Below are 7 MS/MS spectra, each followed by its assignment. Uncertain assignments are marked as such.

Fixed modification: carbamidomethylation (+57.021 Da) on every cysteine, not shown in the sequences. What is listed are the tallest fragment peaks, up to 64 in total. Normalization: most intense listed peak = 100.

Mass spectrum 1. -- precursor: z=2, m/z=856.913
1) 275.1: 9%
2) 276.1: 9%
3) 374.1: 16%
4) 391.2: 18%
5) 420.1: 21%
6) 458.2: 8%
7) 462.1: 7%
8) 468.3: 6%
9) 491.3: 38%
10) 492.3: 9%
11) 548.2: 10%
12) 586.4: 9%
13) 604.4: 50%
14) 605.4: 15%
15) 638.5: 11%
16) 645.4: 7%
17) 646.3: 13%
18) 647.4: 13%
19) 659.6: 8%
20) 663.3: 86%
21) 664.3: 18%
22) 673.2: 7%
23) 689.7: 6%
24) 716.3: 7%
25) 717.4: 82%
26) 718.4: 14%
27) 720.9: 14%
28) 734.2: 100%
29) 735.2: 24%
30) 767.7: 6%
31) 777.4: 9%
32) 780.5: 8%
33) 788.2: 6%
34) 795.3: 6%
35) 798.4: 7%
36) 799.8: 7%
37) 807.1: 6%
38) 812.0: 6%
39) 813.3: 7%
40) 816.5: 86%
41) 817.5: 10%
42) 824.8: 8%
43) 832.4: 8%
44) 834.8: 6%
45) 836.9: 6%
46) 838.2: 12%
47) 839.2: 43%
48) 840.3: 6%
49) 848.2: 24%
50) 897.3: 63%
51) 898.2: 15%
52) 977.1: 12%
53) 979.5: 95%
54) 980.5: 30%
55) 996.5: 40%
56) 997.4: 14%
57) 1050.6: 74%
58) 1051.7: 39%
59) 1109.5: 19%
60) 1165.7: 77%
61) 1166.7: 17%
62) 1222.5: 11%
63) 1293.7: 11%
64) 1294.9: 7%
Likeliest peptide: (-17.03)-CEFQDAYVLLSEKK - 0.99
Calculated monoisotopic mass: 1711.8127 Da; Intensity explained: 81%; Cleavages seen: 10 of 13; Protein match: 60 kDa heat shock protein, mitochondrial (HSPD1, P10809); Location: 237-250; Measured neutral mass: 1711.811 Da
Peaks accounted for:
- 275.1: y2
- 420.1: b3
- 491.3: y4
- 492.3: y4 M+1
- 548.2: b4
- 586.4: y5-H2O
- 604.4: y5
- 605.4: y5 M+1
- 638.5: y11-H2O(2+)
- 646.3: b5-NH3
- 663.3: b5
- 664.3: b5 M+1
- 716.3: b6-H2O
- 717.4: y6
- 718.4: y6 M+1
- 720.9: y12(2+)
- 734.2: b6
- 735.2: b6 M+1
- 798.4: y7-H2O
- 816.5: y7
- 817.5: y7 M+1
- 848.2: prec-H2O(2+)
- 897.3: b7
- 898.2: b7 M+1
- 979.5: y8
- 980.5: y8 M+1
- 996.5: b8
- 997.4: b8 M+1
- 1050.6: y9
- 1051.7: y9 M+1
- 1109.5: b9
- 1165.7: y10
- 1166.7: y10 M+1
- 1222.5: b10
- 1293.7: y11
- 1294.9: y11 M+1

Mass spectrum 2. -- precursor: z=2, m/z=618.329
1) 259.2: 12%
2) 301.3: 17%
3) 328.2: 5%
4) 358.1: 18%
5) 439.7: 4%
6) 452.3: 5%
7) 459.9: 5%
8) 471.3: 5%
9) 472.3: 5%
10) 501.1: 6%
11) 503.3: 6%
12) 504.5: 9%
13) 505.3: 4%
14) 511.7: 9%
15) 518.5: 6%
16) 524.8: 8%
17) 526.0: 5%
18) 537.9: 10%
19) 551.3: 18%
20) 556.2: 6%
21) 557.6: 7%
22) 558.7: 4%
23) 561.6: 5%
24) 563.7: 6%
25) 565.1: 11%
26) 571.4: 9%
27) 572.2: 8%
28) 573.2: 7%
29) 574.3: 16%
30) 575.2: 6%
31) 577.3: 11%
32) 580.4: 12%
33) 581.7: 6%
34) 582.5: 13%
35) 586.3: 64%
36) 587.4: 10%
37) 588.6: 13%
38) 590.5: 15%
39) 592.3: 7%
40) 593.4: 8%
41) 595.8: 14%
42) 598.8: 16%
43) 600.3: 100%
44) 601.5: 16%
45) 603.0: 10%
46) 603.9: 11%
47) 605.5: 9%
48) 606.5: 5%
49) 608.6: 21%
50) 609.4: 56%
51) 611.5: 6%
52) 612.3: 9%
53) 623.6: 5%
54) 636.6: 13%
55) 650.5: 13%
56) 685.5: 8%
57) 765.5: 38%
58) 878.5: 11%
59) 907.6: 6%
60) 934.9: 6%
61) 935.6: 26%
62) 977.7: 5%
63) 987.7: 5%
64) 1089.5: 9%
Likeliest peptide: (-17.03)-QM(+15.99)VIDVLHPGK - 0.99
Calculated monoisotopic mass: 1234.6380 Da; Intensity explained: 39%; Cleavages seen: 7 of 10; Protein match: Small ribosomal subunit protein eS24 (RPS24, P62847); Location: 22-32; Measured neutral mass: 1234.643 Da
Peaks accounted for:
- 259.2: b2
- 301.3: y3
- 358.1: b3
- 471.3: b4
- 551.3: y5
- 586.3: b5
- 587.4: b5 M+1
- 609.4: prec-H2O(2+)
- 650.5: y6
- 685.5: b6
- 765.5: y7
- 878.5: y8
- 907.6: a8
- 935.6: b8
- 977.7: y9
- 1089.5: b10

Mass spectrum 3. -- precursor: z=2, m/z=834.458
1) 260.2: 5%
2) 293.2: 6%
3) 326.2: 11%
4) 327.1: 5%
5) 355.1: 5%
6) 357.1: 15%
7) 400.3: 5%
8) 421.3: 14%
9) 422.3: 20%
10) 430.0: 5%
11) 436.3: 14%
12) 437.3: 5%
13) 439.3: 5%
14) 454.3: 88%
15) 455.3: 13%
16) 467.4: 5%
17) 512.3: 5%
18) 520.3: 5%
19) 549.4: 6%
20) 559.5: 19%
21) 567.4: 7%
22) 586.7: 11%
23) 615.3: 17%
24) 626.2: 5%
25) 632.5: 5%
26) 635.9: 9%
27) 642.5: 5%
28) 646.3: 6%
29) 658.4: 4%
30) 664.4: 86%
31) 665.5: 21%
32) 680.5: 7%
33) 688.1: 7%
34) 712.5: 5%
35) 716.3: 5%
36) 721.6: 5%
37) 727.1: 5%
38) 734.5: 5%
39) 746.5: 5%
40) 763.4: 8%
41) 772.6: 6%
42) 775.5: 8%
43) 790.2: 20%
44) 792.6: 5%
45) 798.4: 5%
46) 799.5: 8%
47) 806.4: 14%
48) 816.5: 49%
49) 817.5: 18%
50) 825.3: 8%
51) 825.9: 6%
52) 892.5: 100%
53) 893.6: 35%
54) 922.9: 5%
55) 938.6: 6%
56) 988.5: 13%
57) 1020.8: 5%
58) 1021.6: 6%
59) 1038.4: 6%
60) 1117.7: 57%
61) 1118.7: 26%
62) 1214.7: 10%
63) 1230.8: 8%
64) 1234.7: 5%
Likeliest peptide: (-17.03)-QFYEPKPDLLPPLK - 0.99
Calculated monoisotopic mass: 1666.8970 Da; Intensity explained: 48%; Cleavages seen: 9 of 13; Protein match: Fanconi anemia group I protein (FANCI, Q9NVI1); Location: 633-646; Measured neutral mass: 1666.901 Da
Peaks accounted for:
- 260.2: y2
- 357.1: y3
- 422.3: b3
- 436.3: y4-H2O
- 454.3: y4
- 455.3: y4 M+1
- 549.4: y5-H2O
- 559.5: y10(2+)
- 567.4: y5
- 680.5: y6
- 892.5: y8
- 893.6: y8 M+1
- 988.5: b8
- 1020.8: y9
- 1117.7: y10
- 1118.7: y10 M+1
- 1214.7: b10

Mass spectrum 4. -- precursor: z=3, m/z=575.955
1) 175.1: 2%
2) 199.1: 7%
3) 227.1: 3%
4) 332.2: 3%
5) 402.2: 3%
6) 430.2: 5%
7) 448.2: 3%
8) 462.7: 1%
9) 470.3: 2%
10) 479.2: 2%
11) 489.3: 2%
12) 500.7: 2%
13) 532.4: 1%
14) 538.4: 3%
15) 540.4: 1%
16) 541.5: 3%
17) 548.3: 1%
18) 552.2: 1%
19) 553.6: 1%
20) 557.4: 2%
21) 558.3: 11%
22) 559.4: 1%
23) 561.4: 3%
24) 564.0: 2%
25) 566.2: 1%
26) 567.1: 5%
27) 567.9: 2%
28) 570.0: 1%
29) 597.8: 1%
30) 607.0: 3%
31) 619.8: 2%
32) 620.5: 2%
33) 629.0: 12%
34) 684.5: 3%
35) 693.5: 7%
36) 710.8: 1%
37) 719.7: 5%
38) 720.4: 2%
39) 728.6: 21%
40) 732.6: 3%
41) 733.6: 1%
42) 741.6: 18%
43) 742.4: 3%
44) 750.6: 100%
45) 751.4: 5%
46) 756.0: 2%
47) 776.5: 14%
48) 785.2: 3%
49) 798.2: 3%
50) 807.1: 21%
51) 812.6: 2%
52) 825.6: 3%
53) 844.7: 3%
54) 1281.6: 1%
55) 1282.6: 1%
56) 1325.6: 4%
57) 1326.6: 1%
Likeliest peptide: SAKQCNKT(+79.97)VAQAAIR - 0.70 / S(+79.97)AKQCNKTVAQAAIR - 0.30
Measured neutral mass: 1724.843 Da
Peaks accounted for under the best match:
- 175.1: y1
- 430.2: y4
- 558.3: y5
- 559.4: y5 M+1
- 684.5: b12(2+)
- 719.7: b13(2+)
- 728.6: y7
- 776.5: b14(2+)

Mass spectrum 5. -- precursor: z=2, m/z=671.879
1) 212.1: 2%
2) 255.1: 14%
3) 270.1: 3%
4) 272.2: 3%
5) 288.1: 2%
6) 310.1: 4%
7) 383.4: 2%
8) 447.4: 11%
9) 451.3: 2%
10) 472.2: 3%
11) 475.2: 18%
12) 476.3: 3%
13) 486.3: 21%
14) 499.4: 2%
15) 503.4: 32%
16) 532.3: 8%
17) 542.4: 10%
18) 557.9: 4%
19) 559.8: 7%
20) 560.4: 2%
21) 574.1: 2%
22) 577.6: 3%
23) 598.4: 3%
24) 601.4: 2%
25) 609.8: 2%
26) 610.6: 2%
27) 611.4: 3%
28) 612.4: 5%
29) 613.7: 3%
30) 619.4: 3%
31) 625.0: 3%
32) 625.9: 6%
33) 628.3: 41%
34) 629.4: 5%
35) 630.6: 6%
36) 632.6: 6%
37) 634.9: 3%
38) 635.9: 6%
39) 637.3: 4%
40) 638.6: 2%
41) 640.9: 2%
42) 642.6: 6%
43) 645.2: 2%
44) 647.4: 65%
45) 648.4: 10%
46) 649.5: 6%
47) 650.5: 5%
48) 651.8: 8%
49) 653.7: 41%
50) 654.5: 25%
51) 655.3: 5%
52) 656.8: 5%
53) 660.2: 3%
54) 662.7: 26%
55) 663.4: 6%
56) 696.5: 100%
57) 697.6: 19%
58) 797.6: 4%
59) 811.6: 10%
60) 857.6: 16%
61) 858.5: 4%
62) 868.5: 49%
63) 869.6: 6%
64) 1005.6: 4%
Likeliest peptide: (-17.03)-QILHGDPLPLTR - 0.99
Calculated monoisotopic mass: 1341.7405 Da; Intensity explained: 58%; Cleavages seen: 5 of 11; Protein match: WD repeat and HMG-box DNA-binding protein 1 (WDHD1, O75717); Location: 612-623; Measured neutral mass: 1341.743 Da
Peaks accounted for:
- 447.4: a4
- 475.2: b4
- 476.3: b4 M+1
- 486.3: y4
- 503.4: y9(2+)
- 532.3: b5
- 619.4: a6
- 647.4: b6
- 648.4: b6 M+1
- 662.7: prec-H2O(2+)
- 696.5: y6
- 697.6: y6 M+1
- 811.6: y7
- 857.6: b8
- 858.5: b8 M+1
- 868.5: y8
- 869.6: y8 M+1
- 1005.6: y9

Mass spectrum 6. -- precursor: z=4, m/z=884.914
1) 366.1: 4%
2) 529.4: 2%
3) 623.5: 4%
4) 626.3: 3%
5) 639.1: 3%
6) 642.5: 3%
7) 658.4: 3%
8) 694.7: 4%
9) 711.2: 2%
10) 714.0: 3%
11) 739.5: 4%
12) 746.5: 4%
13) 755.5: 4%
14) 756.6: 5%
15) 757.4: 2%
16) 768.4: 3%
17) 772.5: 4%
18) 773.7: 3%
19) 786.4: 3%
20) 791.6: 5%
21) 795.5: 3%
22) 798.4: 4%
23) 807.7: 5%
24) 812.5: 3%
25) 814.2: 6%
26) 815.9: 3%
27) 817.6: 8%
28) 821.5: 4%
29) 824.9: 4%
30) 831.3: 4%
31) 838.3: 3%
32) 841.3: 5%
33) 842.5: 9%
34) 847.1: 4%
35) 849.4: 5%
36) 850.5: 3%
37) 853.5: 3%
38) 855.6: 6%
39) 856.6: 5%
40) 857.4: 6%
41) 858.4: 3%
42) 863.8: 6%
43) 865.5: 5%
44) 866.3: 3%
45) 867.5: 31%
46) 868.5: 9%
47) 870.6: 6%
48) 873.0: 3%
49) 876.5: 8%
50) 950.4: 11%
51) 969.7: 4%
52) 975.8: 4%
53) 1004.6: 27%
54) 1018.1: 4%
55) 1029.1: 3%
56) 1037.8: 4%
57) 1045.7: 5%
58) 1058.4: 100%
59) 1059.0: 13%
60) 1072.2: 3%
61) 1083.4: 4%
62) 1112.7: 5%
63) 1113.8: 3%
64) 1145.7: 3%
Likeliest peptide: no peptide assigned
Measured neutral mass: 3535.627 Da

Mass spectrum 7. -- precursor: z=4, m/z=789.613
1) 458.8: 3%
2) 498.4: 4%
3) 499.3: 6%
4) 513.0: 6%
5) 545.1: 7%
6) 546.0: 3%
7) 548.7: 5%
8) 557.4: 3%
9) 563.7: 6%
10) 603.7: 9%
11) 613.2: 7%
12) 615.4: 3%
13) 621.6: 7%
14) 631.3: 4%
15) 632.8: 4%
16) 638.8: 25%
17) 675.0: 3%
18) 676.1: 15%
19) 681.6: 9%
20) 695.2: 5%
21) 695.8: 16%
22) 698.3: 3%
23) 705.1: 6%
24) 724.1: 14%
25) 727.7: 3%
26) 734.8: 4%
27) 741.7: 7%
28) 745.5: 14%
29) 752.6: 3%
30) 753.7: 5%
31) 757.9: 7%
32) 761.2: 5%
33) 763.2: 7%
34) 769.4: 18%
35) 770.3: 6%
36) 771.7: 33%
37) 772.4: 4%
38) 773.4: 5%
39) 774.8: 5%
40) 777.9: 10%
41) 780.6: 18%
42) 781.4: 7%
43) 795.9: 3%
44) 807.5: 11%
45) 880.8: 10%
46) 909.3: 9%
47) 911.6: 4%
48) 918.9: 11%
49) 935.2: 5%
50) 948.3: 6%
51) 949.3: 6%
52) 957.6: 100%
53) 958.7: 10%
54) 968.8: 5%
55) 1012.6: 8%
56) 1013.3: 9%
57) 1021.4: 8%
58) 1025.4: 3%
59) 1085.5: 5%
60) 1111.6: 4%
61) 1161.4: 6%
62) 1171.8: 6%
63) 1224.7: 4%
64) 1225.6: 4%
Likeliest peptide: unknown
Measured neutral mass: 3154.423 Da

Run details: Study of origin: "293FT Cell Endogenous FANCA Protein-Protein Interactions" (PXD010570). The sample derives from Homo sapiens. Low-resolution MS/MS; allow 0.5 m/z on fragment masses.